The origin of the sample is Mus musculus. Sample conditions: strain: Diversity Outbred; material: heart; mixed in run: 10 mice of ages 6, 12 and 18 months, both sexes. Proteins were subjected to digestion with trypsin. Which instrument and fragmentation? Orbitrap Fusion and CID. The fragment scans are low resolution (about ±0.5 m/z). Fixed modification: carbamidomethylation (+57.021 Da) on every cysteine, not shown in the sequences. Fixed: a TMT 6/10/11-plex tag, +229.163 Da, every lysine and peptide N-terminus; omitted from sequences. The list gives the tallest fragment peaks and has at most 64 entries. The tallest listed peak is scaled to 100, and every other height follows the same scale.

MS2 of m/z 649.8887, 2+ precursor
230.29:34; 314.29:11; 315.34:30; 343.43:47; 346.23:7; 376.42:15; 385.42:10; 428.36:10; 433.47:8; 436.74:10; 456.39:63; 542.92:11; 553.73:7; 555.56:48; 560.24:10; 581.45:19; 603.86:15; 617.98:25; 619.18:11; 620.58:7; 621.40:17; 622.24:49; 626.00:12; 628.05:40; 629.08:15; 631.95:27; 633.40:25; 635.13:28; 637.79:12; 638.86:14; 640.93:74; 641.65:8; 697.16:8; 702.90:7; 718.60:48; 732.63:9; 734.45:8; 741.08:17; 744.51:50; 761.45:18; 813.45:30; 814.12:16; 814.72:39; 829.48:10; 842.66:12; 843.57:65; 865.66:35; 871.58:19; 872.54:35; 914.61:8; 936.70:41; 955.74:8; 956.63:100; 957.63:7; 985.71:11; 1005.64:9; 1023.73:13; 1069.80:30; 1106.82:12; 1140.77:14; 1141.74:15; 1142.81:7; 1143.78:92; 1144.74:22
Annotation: 581.45 -> y(5); 744.51 -> y(6); 843.57 -> y(7); 956.63 -> y(8); 343.43 -> b(1); 456.39 -> b(2); 555.56 -> b(3); 718.60 -> b(4); 865.66 -> b(5); 936.70 -> b(6); 1023.73 -> b(7); 346.23 -> y(3)-NH3; 1005.64 -> b(7)-H2O; 1106.82 -> b(8)-H2O; 315.34 -> a(1); 428.36 -> a(2); 640.93 -> prec-H2O++; 957.63 -> y(8) 13C
Candidates, best first:
1. LLVYFASTR, probability 99%
Modifications: only the fixed ones | Calculated mass: 1297.7597 Da | Matched intensity: 44% | Backbone bonds with an ion: 7 of 8 | Species: Mus musculus | Observed mass: 1297.763 Da | Residues whose order the peaks leave open: T8-R9